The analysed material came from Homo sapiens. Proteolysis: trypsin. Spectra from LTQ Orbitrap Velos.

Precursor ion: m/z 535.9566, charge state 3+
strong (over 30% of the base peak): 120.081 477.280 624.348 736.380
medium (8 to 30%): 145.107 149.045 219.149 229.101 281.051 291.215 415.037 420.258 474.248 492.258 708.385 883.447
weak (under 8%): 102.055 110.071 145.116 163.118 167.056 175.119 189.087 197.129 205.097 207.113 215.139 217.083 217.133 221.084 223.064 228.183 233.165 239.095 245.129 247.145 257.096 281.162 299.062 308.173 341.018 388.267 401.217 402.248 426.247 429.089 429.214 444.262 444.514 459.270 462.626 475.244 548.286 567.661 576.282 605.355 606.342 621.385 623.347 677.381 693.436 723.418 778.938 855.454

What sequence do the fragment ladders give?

The neutral mass is 1604.848 Da for the 3+ precursor at m/z 535.9566.

The y ladder begins at 19.018 (water plus a proton) and is read from the C-terminus:
y1 291.215: +272.197 = K(+144.10)
y2 420.258: +129.043 = E
y3 477.280: +57.022 = G
y4 624.348: +147.068 = F
y5 723.418: +99.070 = V
From the last y ion to the intact peptide (MH+): 882.44 = an unassigned stretch

Series: b; read from: N-terminus; start: a proton (1.007):
b1 308.173: +307.166 = Y with the terminal +144.10
b3 492.258: +184.085 = a gap, perhaps P + S
b5 736.380: +244.122 = a gap, perhaps F + P, or L/I + M
b6 883.447: +147.067 = F

Reading, N- to C-terminus: [+144.1021]-Y[184.085 Da][244.122 Da]FVFGEK[+144.1021] (unresolved stretches are given as masses).

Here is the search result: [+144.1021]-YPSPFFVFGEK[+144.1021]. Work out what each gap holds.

184.085 Da is PS, whose residues add up to 184.085.
244.122 Da is PF, whose residues add up to 244.121.
Calculated mass 1604.848 Da; observed 1604.848 Da.

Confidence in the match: 0.99
Annotation:
102.055	Imm-E
120.081	Imm-F
145.107	whole tag
205.097	FG internal
217.133	PF-CO internal
219.149	FV-CO internal
245.129	PF internal
247.145	FV internal
291.215	y1
308.173	b1
401.217	y9(3+)
402.248	y2-H2O
420.258	y2
429.214	PSPF internal
459.270	y3-H2O
474.248	b3-H2O
475.244	b3-H2O iso1
477.280	y3
492.258	b3
576.282	PSPFF internal
606.342	y4-H2O
624.348	y4
708.385	a5
723.418	y5
736.380	b5
855.454	a6
883.447	b6